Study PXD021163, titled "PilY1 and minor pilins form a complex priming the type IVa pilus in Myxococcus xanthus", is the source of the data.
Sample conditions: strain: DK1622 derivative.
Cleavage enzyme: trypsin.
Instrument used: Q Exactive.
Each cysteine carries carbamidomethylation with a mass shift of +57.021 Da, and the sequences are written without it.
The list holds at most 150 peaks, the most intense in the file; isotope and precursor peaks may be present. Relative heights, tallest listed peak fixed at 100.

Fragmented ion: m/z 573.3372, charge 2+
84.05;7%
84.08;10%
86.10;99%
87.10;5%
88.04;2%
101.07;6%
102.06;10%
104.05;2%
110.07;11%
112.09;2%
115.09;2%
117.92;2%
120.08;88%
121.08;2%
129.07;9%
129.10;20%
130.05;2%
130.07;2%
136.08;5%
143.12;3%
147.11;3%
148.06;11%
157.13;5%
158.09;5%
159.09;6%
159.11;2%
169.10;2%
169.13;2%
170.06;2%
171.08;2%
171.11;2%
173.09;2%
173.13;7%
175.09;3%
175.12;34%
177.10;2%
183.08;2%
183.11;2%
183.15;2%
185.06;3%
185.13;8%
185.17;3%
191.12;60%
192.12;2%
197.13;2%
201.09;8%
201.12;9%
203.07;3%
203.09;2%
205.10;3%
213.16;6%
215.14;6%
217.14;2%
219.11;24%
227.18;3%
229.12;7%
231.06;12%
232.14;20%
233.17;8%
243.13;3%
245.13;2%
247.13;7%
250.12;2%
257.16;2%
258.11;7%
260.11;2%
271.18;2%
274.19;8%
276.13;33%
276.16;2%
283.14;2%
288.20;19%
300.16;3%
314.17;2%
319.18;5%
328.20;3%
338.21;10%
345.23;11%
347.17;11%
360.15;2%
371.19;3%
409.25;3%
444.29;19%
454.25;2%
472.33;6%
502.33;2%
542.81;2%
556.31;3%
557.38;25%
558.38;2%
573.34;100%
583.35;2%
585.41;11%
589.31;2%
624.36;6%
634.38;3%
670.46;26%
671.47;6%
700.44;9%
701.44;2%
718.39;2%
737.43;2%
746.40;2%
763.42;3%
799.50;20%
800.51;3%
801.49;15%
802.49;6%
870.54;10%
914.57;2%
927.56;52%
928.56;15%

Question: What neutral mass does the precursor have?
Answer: 1144.660 Da, the result of (m/z minus 1.00728) times 2.

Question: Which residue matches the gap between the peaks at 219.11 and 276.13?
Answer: The gap amounts to 57.02; the matching residue is glycine (G) at residue mass 57.02.

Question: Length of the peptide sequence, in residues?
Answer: Length: 11 residues.

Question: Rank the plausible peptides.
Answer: AFGAELIVLGR
Match confidence: 99%

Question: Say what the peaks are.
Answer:
84.05	imm. E-H2O
86.10	imm. L/I
87.10	imm. L/I isotope
101.07	internal-GA-CO
102.06	imm. E
112.09	imm. R-NH3
120.08	imm. F
121.08	imm. F isotope
129.07	internal-GA
143.12	internal-LG-CO
158.09	y1-NH3
171.11	internal-LG
173.09	internal-AE-CO
175.12	y1
177.10	internal-FG-CO
183.08	internal-AE-H2O
185.17	internal-IV-CO
191.12	a2
192.12	a2 isotope
201.09	internal-AE
205.10	internal-FG
213.16	internal-IV
215.14	internal-EL-CO
219.11	b2
227.18	internal-LI
232.14	y2
243.13	internal-EL
258.11	internal-GAE
276.13	b3
314.17	internal-AEL
319.18	a4
328.20	y3-NH3
345.23	y3
347.17	b4
371.19	internal-GAEL
444.29	y4
557.38	y5
558.38	y5 isotope
573.34	precursor++
670.46	y6
671.47	y6 isotope
799.50	y7
800.51	y7 isotope
870.54	y8
927.56	y9
928.56	y9 isotope

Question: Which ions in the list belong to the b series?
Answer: b2, b3 and b4.